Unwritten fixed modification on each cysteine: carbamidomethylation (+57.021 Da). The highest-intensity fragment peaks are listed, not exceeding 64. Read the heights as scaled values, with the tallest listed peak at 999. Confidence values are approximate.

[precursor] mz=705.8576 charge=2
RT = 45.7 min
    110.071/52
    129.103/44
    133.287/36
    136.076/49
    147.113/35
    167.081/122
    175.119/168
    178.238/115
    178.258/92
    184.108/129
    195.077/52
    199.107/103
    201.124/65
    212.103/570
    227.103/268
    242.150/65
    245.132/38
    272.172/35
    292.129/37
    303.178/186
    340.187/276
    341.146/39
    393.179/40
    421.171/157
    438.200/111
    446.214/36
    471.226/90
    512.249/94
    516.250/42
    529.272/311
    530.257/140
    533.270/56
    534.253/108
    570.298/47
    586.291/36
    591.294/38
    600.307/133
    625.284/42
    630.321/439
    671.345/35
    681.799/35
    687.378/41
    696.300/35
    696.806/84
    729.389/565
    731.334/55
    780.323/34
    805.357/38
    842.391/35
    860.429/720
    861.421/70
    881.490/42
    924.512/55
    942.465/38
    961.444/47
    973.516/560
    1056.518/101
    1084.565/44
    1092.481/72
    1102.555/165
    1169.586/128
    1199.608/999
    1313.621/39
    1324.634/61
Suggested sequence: PNPELMVTPEQR (high, 98%)
Mods: none | Mass error: +2.4 ppm | Cleavage: one end was not made by the enzyme | Order not shown by the fragments: P1-N2, P9-E10
What each peak is: y1 = 175.119, a2 = 184.108, b2-NH3 = 195.077, TP internal = 199.107, VT internal = 201.124, b2 = 212.103, PE internal = 227.103, LM internal = 245.132, b3-NH3 = 292.129, y2 = 303.178, PEL internal = 340.187, NPE internal = 341.146, b4-NH3 = 421.171, b4 = 438.200, PELM internal = 471.226, y4-NH3 = 512.249, y4 = 529.272, b5-H2O = 533.270, b5-NH3 = 534.253, PELMV internal = 570.298, y10^2 = 600.307, y5 = 630.321, PELMVT internal = 671.345, y6 = 729.389, y7 = 860.429, y8 = 973.516, y9 = 1102.555, y10 = 1199.608

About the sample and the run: The sample comes from Moorella thermoacetica ATCC 39073. Recorded for this sample: strain: ATCC 39073. Digest: trypsin. Fragmentation: HCD; instrument: Orbitrap Fusion Lumos.